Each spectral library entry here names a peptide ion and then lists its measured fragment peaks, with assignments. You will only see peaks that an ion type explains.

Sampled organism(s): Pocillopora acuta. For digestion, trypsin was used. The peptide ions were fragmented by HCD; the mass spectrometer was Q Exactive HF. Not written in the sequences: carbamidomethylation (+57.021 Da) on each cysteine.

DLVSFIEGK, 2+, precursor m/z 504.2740
72.0814 30 Imm-V
84.0813 2 Imm-K-NH3
86.0969 18 Imm-L/I
88.0397 2 a1
120.0806 5 Imm-F
129.1022 4 y1-H2O
147.1126 3 y1
186.1230 2 y2-H2O
187.1077 3 y2-NH3
201.1231 100 a2
204.1341 16 y2
207.1121 2 internal SF-CO
229.1179 46 b2
233.1652 2 internal FI-CO
235.1075 7 internal SF
243.1343 3 internal IE
261.1591 1 internal FI
315.1659 10 y3-H2O
328.1863 3 b3
333.1764 15 y3
348.1906 4 internal SFI
446.2614 10 y4
593.3287 8 y5
662.3483 1 y6-H2O
680.3608 37 y6
761.4109 2 y7-H2O
779.4282 25 y7
Probability: 0.99

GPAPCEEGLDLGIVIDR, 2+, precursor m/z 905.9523
127.0866 17 a2
155.0814 32 b2
175.1194 76 y1
226.1184 26 b3
230.0954 14 internal PC-CO
258.0893 34 internal PC
387.1327 22 internal PCE
403.2303 17 y3
502.2994 25 y4
516.1744 17 internal PCEE
672.4096 28 y6
785.4950 33 y7
793.3982 100 y14++
900.5193 34 y8
1070.6248 50 y10
1199.6654 42 y11
1328.7040 36 y12
1488.7391 16 y13
1585.7939 26 y14
Probability: 0.99

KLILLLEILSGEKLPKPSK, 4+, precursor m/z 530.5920
147.1127 23 y1
199.1804 29 internal LI-CO
201.1230 31 internal LS
215.1391 29 internal LE-CO
227.1760 19 internal LI
243.1337 24 internal LE
331.1973 65 y3
355.2709 15 b3
468.3537 42 b4
492.2971 21 y9++
535.8138 100 y10++
556.3476 50 y5
581.4378 85 b5
583.3524 18 y11-H2O++
592.3560 80 y11++
648.8979 37 y12++
669.4348 40 y6
694.5234 33 b6
704.4133 21 y13-H2O++
713.4200 33 y13++
797.5276 16 y7
823.5635 69 b7
936.6556 24 b8
983.5870 15 y9
1070.6271 24 y10
Probability: 0.99